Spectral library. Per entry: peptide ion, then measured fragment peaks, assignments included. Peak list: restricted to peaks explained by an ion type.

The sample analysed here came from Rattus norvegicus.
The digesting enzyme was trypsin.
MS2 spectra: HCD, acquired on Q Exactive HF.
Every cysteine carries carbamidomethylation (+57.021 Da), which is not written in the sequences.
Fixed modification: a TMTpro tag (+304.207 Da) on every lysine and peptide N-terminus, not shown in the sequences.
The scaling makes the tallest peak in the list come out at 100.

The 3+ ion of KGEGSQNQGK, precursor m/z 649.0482
m=305.2144 h=75 "intact tag"; m=451.3203 h=100 "y1"; m=462.2935 h=13 "b3++"; m=508.3417 h=83 "y2"; m=534.3218 h=10 "b5++";
m=598.3504 h=17 "b6++"; m=619.3744 h=15 "y3-NH3"; m=636.4003 h=19 "y3"; m=655.3718 h=19 "b7++"; m=737.5167 h=14 "b1";
m=750.4449 h=27 "y4"; m=861.4764 h=9 "y5-NH3"; m=878.5000 h=10 "y5"; m=1022.5560 h=20 "y7"; m=1208.6215 h=20 "y9"
Estimated confidence: almost certain, 99%

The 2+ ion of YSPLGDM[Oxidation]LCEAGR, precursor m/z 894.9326
m=136.0757 h=14 "imm. Y"; m=158.0923 h=17 "y1-NH3"; m=175.1189 h=43 "y1"; m=215.1140 h=7 "y2-NH3"; m=232.1402 h=9 "y2";
m=286.1509 h=7 "y3-NH3"; m=303.1772 h=38 "y3"; m=305.2141 h=54 "intact tag"; m=361.1171 h=7 "int(CEA)"; m=383.1921 h=16 "int(PLGD)";
m=432.2201 h=10 "y4"; m=440.2826 h=51 "a1"; m=468.2773 h=78 "b1"; m=527.3152 h=13 "a2"; m=537.2985 h=6 "b2-H2O";
m=555.3096 h=44 "b2"; m=575.2240 h=6 "y5-NH3"; m=592.2504 h=6 "y5"; m=705.3346 h=12 "y6"; m=737.4528 h=9 "a4";
m=765.4458 h=15 "b4"; m=788.3713 h=100 "y7-CH4SO"; m=822.4662 h=6 "b5"; m=852.3672 h=9 "y7"; m=862.9330 h=41 "p-CH4SO++";
m=903.3965 h=6 "y8-CH4SO"; m=937.4944 h=27 "b6"; m=960.4189 h=15 "y9-CH4SO"; m=1020.5298 h=7 "b7-CH4SO"; m=1170.5565 h=37 "y11-CH4SO";
m=1257.5880 h=23 "y12-CH4SO"
Estimated confidence: almost certain, 99%